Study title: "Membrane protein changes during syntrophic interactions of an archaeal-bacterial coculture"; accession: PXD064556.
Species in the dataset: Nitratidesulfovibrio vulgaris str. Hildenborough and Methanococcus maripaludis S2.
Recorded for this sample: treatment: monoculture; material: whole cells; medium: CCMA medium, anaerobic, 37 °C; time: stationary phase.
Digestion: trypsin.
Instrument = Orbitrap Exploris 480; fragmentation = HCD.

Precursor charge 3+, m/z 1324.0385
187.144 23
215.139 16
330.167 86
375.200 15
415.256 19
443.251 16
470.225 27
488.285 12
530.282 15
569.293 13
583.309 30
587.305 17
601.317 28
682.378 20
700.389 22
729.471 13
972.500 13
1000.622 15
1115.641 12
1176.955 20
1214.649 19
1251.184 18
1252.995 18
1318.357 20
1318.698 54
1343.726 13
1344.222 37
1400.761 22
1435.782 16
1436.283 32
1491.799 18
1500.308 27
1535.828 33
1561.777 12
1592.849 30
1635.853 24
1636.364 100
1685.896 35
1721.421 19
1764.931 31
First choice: TLDISAVSNAQAIADEVEKILKVSEDDDTAVKIINGGK (90%)
Formula: C170H289N45O63; Intensity explained: 56%; Backbone bonds with an ion: 15 of 37; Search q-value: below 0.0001; Protein's organism: Methanococcus maripaludis; Observed mass: 3969.094 Da
Interpreted peaks:
mz,ion
330.167,b3
1318.698,parent-NH3+++ iso1
1344.222,y25++ iso1
1436.283,y27++ iso1
583.309,b6-H2O
601.317,b6
1635.853,y31++
187.144,a2
700.389,b7
682.378,b7-H2O
1318.357,parent-NH3+++
415.256,a4
215.139,b2
443.251,b4
1435.782,y27++
375.200,y4
1000.622,y10
530.282,b5
729.471,y7
972.500,b10
1343.726,y25++
488.285,y5
1115.641,y11
1561.777,y15